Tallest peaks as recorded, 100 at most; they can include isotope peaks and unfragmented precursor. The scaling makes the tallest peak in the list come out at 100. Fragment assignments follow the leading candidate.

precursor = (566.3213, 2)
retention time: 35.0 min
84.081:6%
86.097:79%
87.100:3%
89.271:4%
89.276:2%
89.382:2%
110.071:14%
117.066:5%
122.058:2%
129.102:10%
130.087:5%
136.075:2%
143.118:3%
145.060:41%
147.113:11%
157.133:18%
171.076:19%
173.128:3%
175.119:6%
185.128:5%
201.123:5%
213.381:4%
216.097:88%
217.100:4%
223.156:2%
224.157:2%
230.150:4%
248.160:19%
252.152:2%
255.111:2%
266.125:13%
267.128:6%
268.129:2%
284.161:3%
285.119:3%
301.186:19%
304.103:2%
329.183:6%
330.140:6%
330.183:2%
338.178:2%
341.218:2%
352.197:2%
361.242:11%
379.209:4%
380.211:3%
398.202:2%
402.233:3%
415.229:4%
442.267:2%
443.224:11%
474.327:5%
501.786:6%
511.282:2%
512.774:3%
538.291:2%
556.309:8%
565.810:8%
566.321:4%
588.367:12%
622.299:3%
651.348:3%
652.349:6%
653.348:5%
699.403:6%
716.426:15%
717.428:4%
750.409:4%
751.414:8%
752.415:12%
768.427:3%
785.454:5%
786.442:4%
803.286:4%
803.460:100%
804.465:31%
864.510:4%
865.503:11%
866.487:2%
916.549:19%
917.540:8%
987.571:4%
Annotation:
y1 +K 147.113
y2 +T 248.160
y3 +L 361.242
y4 +L 474.327
y5 +N 588.367
y6 +Q 716.426
y7 +S 803.460
y7(2+) 402.233
y8 +I 916.549
y9 +A 987.571
b2 +SG 145.060
b3 +A 216.097
b4 +I 329.183
y1-H2O 129.102
y1-NH3 130.087
y2-H2O 230.150
y6-NH3 699.403
y7-H2O 785.454
y7-NH3 786.442
b5-H2O 398.202
a2 117.066
a4 301.186
precursor(2+) 566.321
int AI-CO 157.133
int IS-CO 173.128
int AI 185.128
int IS 201.123
int SQN 330.140
int NLL 341.218
int NLLT 442.267
int ISQN 443.224
immonium K-NH3 84.081
immonium L/I 86.097
immonium L/I M+1 87.100
b3 M+1 217.100
b4 M+1 330.183
y6 M+1 717.428
y7 M+1 804.465
What it could be:
1. SGAISQNLLTK (confidence 0.99)
Formula: C48H86N14O17 | Calculated mass: 1130.6295 Da | Cleavages seen: 9 of 10 | Precursor neutral mass: 1130.628 Da
Apparently also in the isolation window: AGHLVTVFER (2+, m/z 564.81): y1 175.119, b3 266.125, b4 379.209, y5 651.348, y6 750.409

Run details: The sample is from Maribacter sp. MAR_2009_72. Conditions of this sample: strain: MAR_2009_72 (DSM 29384); material: cells; medium: HaHa_100V with 0.3 g/L casamino acids; treatment: galactose; dose: 2 g/L; time: harvest at OD600 0.25. Digestion of the proteins employed trypsin. Run on Q Exactive HF, fragmented with HCD.